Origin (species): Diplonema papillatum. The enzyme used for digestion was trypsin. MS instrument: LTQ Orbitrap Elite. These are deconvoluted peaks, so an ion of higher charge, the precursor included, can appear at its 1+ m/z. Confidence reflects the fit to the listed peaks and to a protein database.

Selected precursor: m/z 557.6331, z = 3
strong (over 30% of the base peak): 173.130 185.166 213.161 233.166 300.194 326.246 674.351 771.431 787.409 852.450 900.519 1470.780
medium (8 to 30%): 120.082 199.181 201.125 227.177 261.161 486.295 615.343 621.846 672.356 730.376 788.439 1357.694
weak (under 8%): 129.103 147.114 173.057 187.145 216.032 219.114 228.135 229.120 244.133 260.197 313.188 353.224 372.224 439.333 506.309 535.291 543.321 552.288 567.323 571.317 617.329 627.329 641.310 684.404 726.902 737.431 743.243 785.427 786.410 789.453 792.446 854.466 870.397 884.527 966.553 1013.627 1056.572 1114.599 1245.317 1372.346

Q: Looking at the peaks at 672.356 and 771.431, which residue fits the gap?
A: Spacing 99.075 -> valine (V), residue mass 99.068.

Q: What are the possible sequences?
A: SLLDKDVLGDEPELK
Confidence: secure

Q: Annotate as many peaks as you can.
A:
  129.103 y1-H2O
  147.114 y1
  173.130 a2
  201.125 b2
  260.197 y2
  372.224 y3-NH3
  486.295 y4
  615.343 y5
  621.846 y11++
  672.356 b6
  726.902 y13-H2O++
  730.376 y6
  771.431 b7
  787.409 y7
  792.446 y14++
  884.527 b8
  1056.572 b10
  1114.599 y10
  1357.694 y12
  1470.780 y13